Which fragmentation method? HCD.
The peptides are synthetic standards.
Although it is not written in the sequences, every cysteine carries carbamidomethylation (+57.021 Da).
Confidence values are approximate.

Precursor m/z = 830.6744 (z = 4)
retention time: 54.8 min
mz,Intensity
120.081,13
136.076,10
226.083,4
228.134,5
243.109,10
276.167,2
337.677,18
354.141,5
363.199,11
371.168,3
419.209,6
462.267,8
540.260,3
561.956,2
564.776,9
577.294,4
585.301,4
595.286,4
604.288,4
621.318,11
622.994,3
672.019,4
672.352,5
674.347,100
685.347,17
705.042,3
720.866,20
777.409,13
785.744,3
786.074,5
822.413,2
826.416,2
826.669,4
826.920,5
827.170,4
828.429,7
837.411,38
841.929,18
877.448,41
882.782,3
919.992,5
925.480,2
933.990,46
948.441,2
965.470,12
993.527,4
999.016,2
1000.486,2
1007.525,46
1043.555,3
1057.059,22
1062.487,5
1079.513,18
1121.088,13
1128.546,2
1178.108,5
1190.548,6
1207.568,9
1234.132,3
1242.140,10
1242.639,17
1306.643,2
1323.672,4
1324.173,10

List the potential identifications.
{"HRTIFSEEQLQALEALFVQNQYPDVSTR": "secure, 99%"}

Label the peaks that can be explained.
276.167 is y(2) | 363.199 is y(3) | 462.267 is y(4) | 577.294 is y(5) | 674.347 is y(6) | 337.677 is y(6)^2+ | 837.411 is y(7) | 419.209 is y(7)^2+ | 965.470 is y(8) | 1079.513 is y(9) | 540.260 is y(9)^2+ | 1207.568 is y(10) | 604.288 is y(10)^2+ | 1306.643 is y(11) | 1000.486 is b(8) | 1128.546 is b(9) | 564.776 is b(9)^2+ | 621.318 is b(10)^2+ | 685.347 is b(11)^2+ | 720.866 is b(12)^2+ | 777.409 is b(13)^2+ | 841.929 is b(14)^2+ | 877.448 is b(15)^2+ | 585.301 is b(15)^3+ | 933.990 is b(16)^2+ | 622.994 is b(16)^3+ | 1007.525 is b(17)^2+ | 672.019 is b(17)^3+ | 1057.059 is b(18)^2+ | 705.042 is b(18)^3+ | 1121.088 is b(19)^2+ | 1178.108 is b(20)^2+ | 785.744 is b(20)^3+ | 1242.140 is b(21)^2+ | 828.429 is b(21)^3+ | 1323.672 is b(22)^2+ | 882.782 is b(22)^3+ | 948.441 is y(8)-NH3 | 1062.487 is y(9)-NH3 | 1190.548 is y(10)-NH3 | 595.286 is y(10)-H2O^2+ | 925.480 is b(16)-NH3^2+ | 999.016 is b(17)-NH3^2+ | 826.416 is precursor-NH3^4+ | 228.134 is VQ internal | 243.109 is QN internal | 371.168 is QNQ internal | 120.081 is immonium F | 136.076 is immonium Y | 672.352 is b(17)^3+ 13C | 786.074 is b(20)^3+ 13C | 826.669 is precursor-NH3^4+ 13C | 826.920 is precursor-NH3^4+ 13C2 | 827.170 is precursor-NH3^4+ 13C3 | 1242.639 is b(21)^2+ 13C | 1324.173 is b(22)^2+ 13C

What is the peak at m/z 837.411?
The identity of the m/z 837.411 peak is y(7): the last 7 residues (YPDVSTR), charge 1+.